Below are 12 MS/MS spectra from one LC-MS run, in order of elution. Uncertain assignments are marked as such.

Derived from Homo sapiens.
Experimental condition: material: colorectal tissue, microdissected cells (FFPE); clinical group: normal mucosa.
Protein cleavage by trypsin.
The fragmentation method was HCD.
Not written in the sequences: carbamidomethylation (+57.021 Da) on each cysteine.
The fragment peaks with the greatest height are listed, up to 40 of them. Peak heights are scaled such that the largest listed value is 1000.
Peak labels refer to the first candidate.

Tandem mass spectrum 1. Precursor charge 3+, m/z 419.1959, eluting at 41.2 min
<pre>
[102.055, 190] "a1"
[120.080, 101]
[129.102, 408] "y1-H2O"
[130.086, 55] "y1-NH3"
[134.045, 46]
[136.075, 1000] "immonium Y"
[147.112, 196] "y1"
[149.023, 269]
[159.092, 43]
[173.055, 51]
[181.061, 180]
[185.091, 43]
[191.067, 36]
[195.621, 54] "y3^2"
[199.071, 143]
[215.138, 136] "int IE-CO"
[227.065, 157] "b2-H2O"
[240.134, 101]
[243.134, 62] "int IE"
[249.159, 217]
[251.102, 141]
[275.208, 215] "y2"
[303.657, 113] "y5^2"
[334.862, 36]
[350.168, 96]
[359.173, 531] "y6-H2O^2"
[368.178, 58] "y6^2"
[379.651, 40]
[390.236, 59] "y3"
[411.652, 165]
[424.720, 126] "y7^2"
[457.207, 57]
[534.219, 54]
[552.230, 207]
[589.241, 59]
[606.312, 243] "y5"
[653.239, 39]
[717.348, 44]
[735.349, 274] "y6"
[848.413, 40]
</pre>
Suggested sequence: EDYIETDDKK
Confidence: 99%
Monoisotopic mass: 1254.5616 Da; Error: +3.4 ppm; Order taken from the database: E1-Y3, T6-D7

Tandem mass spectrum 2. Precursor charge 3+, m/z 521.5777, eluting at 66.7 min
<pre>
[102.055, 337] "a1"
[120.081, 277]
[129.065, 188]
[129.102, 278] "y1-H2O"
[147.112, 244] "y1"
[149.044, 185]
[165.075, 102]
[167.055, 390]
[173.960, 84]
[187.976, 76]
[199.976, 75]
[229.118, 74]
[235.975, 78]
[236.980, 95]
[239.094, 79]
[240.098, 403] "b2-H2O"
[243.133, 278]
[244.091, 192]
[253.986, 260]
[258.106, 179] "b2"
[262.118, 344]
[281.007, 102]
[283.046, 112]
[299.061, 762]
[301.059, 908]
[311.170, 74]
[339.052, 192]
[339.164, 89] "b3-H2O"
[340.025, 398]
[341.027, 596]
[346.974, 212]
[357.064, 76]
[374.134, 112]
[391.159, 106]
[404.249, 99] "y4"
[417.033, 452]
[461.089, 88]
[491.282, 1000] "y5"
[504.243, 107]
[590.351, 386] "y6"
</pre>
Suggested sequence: EQVEEDNEVSSGLK
Confidence: 90%
Monoisotopic mass: 1561.7108 Da; Error: +0.3 ppm; Order taken from the database: E1-Q2, V3-E8, S11-L13

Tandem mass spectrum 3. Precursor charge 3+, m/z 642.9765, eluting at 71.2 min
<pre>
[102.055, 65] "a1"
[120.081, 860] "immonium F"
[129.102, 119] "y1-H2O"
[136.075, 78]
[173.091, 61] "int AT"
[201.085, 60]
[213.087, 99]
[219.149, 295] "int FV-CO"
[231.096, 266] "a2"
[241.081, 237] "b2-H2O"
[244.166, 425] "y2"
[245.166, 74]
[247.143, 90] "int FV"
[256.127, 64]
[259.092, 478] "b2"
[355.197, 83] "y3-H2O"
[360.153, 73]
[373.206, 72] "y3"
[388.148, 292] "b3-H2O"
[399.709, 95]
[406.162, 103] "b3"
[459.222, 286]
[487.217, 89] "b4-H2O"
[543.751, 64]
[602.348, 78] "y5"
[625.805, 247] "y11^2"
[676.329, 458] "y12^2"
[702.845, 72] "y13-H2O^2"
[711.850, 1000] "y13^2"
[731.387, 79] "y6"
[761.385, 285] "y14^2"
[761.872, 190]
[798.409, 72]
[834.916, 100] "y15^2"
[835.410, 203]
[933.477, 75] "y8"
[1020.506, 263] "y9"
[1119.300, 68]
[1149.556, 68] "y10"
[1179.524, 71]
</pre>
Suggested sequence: EEFVATTESTTETKEPK
Confidence: 99%
Monoisotopic mass: 1925.9106 Da; Error: -1.5 ppm; Order taken from the database: T13-K14, P16-K17

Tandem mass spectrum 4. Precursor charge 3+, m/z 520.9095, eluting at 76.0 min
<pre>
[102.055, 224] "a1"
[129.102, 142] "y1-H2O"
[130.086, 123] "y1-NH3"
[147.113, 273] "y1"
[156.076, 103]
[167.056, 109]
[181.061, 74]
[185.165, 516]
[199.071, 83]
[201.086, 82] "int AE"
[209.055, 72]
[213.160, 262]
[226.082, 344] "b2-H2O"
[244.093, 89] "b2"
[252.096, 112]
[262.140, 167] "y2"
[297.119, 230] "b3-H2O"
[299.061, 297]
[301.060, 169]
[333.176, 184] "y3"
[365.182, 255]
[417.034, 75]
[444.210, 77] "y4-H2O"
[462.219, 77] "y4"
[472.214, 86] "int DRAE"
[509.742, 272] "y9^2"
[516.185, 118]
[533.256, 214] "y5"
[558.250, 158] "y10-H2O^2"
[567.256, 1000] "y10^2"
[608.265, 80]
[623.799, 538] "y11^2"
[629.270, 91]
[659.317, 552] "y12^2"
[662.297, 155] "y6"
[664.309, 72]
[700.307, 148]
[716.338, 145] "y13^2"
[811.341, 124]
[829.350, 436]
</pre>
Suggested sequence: ENALDRAEQ[+0.9840]AEADK
Confidence: 50%
Alternative assignments: ENAIDRAEQ[+0.9840]AEADK (50%)
The sequence fits with Ile and with Leu.

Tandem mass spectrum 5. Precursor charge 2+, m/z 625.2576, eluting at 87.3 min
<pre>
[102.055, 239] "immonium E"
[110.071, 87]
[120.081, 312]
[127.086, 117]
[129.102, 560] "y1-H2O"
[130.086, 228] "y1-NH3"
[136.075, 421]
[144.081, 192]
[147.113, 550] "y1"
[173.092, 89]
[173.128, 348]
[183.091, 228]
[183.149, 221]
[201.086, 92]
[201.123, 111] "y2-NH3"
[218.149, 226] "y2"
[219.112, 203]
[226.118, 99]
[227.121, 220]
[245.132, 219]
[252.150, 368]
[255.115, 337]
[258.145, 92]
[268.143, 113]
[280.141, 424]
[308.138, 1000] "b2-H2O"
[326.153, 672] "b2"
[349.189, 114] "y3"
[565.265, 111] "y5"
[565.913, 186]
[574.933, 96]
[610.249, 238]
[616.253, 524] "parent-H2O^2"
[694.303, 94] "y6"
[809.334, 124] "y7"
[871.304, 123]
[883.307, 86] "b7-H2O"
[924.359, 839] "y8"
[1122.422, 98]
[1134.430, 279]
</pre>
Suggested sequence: [+42.0106]-PWDDETDMAK
Confidence: 99%
Monoisotopic mass: 1248.4969 Da; Error: +3.0 ppm; Order taken from the database: P1-W2, T6-D7

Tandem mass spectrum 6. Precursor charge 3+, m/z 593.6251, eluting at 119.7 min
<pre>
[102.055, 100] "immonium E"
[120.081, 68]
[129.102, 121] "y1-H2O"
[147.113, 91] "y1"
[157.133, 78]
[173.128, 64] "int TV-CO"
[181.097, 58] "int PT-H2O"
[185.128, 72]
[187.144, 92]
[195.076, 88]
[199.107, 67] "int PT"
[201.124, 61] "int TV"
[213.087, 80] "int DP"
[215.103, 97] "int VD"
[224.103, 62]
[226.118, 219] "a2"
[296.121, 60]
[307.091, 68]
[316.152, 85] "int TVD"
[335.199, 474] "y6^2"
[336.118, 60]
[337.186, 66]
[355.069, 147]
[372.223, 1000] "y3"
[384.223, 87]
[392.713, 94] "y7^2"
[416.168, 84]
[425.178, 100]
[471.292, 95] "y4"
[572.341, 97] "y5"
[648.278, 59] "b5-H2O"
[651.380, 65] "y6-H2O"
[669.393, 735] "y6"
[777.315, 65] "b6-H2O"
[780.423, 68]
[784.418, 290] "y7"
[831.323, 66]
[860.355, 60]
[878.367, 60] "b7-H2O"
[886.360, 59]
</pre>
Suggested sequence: [+42.0106]-NPEPWETVDPTVPQK
Confidence: 90%
Monoisotopic mass: 1777.8523 Da; Error: +0.7 ppm; Order taken from the database: N1-V8, P13-Q14

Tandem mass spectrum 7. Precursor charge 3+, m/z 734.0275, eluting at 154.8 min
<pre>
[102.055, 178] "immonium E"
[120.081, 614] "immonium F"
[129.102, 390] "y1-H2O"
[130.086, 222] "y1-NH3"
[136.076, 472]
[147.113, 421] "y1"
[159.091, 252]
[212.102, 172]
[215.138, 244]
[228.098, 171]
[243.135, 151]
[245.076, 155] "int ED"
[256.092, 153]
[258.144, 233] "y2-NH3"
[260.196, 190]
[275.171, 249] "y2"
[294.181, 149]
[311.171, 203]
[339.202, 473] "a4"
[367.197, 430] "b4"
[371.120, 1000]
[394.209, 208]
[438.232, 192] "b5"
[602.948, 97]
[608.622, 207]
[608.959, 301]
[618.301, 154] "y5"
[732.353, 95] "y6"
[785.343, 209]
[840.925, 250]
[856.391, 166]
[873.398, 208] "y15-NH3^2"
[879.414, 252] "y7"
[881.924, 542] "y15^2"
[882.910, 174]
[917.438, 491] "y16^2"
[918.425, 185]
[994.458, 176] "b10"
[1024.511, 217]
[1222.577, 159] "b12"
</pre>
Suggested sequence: [-17.0265]-QAALAGNDRNIDVFNVEDQK
Confidence: 90%
Monoisotopic mass: 2199.0556 Da; Error: +2.3 ppm; Order taken from the database: Q1-L4, G6-N10, I11-D12, V16-D18

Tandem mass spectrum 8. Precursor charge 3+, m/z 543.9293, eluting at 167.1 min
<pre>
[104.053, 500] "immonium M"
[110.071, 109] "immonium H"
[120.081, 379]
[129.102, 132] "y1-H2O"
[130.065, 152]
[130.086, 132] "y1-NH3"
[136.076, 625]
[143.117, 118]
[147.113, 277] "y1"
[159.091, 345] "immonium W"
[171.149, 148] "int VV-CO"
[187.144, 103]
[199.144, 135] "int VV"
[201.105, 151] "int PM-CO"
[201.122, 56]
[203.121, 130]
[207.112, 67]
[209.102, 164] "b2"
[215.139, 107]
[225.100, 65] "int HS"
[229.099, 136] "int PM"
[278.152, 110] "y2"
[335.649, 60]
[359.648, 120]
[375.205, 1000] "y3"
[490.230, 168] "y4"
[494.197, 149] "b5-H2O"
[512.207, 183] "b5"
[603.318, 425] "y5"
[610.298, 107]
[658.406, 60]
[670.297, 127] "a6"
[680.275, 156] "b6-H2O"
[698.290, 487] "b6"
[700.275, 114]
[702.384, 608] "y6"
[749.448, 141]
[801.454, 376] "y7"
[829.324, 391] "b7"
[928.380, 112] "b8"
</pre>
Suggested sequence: AHSDTWMVVLDPMK
Confidence: 99%
Monoisotopic mass: 1628.7691 Da; Error: -1.8 ppm; Order taken from the database: A1-H2, S3-T5

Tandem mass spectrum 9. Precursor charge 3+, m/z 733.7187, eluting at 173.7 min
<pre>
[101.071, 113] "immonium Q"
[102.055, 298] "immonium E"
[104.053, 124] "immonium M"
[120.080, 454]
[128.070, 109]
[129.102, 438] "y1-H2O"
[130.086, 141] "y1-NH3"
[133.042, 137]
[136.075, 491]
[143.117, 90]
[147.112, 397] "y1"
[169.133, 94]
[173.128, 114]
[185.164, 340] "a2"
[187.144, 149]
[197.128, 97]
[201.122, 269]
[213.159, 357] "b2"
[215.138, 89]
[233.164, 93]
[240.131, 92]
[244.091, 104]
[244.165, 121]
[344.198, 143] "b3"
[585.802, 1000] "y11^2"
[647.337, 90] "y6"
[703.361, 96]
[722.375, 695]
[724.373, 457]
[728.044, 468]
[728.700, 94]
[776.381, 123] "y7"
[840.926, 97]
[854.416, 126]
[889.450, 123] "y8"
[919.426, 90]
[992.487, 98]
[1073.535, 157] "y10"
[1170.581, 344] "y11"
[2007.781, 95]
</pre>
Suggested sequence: VLMLTLQNDPPSLETGVQDK at M+1
Confidence: 90%
Monoisotopic mass: 2197.1300 Da; Order taken from the database: V1-L2, L4-D9, P11-S12, T15-D19

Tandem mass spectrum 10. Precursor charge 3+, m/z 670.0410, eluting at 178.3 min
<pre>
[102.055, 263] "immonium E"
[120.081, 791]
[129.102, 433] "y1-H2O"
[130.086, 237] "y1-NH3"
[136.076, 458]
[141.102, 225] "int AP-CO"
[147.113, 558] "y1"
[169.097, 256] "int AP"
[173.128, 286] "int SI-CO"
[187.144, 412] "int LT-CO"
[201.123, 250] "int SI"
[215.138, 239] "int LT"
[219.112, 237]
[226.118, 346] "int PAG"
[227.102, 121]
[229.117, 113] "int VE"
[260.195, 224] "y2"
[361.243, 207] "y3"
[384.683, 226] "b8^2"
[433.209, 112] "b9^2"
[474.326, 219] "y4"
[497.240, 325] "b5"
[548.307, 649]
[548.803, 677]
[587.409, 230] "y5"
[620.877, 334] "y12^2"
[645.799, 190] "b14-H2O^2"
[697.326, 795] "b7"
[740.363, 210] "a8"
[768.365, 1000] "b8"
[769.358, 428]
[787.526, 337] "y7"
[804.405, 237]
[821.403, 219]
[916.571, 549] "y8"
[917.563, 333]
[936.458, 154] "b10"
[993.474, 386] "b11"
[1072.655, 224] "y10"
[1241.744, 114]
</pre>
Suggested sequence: RGPGQ[+0.9840]AEAPAGVESILLTIK
Confidence: 99%
Monoisotopic mass: 2007.1001 Da; Error: +0.6 ppm; Order taken from the database: R1-Q5, A6-E7, S14-I15

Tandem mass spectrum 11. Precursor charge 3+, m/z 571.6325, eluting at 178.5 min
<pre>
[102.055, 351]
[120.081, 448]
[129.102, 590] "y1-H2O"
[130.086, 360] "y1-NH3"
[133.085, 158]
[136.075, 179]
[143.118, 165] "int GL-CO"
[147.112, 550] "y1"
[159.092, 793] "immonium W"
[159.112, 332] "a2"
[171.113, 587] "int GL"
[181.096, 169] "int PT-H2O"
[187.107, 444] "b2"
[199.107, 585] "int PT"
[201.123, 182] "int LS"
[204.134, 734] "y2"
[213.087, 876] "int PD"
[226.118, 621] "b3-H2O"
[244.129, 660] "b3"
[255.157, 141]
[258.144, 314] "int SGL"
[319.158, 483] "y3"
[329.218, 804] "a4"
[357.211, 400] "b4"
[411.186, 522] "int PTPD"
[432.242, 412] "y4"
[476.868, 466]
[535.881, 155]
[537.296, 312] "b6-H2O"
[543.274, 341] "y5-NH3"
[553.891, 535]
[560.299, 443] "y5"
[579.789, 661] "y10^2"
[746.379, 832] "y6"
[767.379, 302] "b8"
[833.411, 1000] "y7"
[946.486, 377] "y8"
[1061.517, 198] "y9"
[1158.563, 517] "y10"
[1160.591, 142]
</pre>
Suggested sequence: VSGLPTPDLSWQLDGK
Confidence: 99%
Monoisotopic mass: 1711.8781 Da; Error: -1.4 ppm; Order taken from the database: V1-S2, P5-T6

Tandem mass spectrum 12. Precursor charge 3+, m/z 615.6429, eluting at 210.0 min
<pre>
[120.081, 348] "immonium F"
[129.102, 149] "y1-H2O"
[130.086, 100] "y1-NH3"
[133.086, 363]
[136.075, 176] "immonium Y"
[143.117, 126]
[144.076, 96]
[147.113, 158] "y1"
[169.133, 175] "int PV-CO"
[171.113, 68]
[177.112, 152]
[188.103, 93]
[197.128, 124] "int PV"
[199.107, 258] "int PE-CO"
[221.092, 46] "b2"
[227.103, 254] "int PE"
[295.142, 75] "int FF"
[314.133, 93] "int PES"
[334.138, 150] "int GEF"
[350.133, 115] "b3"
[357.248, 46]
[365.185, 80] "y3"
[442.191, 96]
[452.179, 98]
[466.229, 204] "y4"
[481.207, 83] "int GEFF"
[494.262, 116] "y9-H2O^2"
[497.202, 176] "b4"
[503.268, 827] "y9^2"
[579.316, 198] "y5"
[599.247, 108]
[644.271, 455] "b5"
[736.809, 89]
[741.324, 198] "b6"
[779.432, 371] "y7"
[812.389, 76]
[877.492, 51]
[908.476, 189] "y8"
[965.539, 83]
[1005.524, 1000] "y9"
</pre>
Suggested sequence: YGEFFPVPESILTSMK
Confidence: 99%
Monoisotopic mass: 1843.9066 Da; Error: +0.1 ppm; Order taken from the database: Y1-G2, S10-I11, S14-M15